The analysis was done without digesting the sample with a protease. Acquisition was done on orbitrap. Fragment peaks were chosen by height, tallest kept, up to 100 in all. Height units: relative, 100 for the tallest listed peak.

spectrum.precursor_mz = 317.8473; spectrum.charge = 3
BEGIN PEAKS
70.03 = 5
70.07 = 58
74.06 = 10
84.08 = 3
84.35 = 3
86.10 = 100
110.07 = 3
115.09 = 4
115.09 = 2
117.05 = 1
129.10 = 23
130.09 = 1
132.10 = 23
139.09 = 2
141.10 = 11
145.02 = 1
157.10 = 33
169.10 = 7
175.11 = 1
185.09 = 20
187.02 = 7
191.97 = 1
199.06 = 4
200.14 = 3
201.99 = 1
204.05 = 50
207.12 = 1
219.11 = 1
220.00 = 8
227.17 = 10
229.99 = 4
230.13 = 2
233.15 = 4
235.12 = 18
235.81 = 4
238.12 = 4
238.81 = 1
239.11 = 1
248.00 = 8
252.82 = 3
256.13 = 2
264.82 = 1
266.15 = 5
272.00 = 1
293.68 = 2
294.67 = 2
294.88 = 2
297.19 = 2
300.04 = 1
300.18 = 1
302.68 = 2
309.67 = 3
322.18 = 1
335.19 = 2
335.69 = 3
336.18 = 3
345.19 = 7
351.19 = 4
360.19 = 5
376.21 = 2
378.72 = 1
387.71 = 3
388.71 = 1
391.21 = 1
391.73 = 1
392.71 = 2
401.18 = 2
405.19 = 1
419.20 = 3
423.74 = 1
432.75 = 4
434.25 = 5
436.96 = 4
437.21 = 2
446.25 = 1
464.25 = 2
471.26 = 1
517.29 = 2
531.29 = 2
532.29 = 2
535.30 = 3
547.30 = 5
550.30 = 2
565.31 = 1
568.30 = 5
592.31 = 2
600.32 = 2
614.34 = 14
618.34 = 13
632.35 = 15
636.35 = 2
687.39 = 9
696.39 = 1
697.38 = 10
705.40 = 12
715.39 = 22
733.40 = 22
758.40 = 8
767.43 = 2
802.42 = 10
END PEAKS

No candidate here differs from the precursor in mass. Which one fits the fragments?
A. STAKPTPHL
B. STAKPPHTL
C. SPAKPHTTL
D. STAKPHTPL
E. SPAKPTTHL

SPAKPHTTL, option C.

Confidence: 99%
Assigned peaks: 86.10 is Imm-L/I | 70.07 is Imm-P | 157.10 is a2 | 132.10 is y1 | 185.09 is b2 | 235.12 is PH internal | 632.35 is PAKPHT internal | 618.34 is b6 | 141.10 is PA-28 internal | 74.06 is Imm-T | 802.42 is b8-18 | 169.10 is PA internal | 568.30 is y5 | 360.19 is b7(2+) | 434.25 is AKPH internal | 351.19 is b7-18(2+) | 432.75 is y8(2+) | 233.15 is y2 | 238.12 is b3-18 | 200.14 is AK internal | 309.67 is b6(2+) | 84.08 is Imm-K-17 | 110.07 is Imm-H | 600.32 is b6-18 | 550.30 is y5-18 | 437.21 is PHTT internal | 256.13 is b3 | 767.43 is y7 | 464.25 is b5-17 | 297.19 is PAK internal | 207.12 is PH-28 internal | 471.26 is y4 | 696.39 is y6 | 423.74 is y8-18(2+) | 239.11 is HT internal